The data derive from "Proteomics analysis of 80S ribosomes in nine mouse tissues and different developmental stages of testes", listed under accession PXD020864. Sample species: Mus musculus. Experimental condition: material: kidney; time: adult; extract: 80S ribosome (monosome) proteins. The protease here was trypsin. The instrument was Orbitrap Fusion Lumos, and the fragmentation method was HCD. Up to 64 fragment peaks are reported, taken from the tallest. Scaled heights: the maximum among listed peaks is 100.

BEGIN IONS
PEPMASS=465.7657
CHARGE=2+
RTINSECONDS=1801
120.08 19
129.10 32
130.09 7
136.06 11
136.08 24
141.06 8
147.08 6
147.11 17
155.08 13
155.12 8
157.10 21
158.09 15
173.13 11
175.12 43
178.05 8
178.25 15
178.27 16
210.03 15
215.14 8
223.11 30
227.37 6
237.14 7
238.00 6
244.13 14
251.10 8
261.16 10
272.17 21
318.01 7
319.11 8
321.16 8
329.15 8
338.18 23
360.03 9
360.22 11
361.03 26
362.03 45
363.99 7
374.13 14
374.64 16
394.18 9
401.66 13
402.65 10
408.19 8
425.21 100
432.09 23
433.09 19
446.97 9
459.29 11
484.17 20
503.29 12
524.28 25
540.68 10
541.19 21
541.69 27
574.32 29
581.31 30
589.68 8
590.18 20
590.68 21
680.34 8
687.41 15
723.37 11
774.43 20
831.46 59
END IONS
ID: VGSLDVNVK
ID confidence: 99%
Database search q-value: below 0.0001
Source protein: AHNAK nucleoprotein (Ahnak, E9Q616)
Location: 255-263
Taxon: Mus musculus
Measured neutral mass: 929.517 Da
Residues the ladder does not order: N7-V8
Ion assignments: 129.10 a2, 130.09 y1-NH3, 147.11 y1, 157.10 b2, 244.13 b3, 329.15 int(DVN), 360.22 y3, 459.29 y4, 574.32 y5, 687.41 y6, 774.43 y7, 831.46 y8